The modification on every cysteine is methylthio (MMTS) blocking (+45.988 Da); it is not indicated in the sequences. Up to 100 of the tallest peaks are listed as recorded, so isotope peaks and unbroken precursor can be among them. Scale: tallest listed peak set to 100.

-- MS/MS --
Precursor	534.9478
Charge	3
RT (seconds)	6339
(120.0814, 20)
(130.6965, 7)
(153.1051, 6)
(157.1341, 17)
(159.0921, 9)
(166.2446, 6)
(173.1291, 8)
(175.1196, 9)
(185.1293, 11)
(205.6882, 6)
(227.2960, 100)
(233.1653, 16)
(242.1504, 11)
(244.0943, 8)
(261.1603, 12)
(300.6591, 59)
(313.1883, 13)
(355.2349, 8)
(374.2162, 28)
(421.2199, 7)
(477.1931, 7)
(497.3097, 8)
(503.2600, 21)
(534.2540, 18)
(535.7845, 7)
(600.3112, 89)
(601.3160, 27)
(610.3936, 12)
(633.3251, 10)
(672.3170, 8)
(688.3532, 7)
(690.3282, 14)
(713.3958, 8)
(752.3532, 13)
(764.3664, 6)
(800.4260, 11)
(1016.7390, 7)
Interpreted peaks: Imm-F 120.0814, Imm-W 159.0921, y1 175.1196, a2 233.1653, internal-DQ 244.0943, b2 261.1603, y5^2 300.6591, y3 374.2162, y4 503.2600, y5 600.3112, y5 iso1 601.3160, b5-H2O 672.3170, b5 690.3282, y6 713.3958, y7 800.4260
Plausible peptides:
1. LFDQWLSLPEAQR | 0.99
PTMs: none; Chemical formula: C74H111N19O21; Theoretical neutral mass: 1601.8202 Da; Error: +0.9 ppm; Share of listed intensity explained: 53%; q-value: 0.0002; Observed mass: 1601.822 Da

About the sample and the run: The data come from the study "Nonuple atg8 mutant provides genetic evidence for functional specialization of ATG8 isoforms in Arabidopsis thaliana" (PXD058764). The sample analysed here came from Arabidopsis thaliana. Sample conditions: strain: Col-0; material: seedlings, 7-day-old; extract: streptavidin pull-down of biotinylated proteins, on-bead trypsin digest. Proteins were digested with trypsin. Instrument and fragmentation method: Orbitrap Exploris 480, HCD.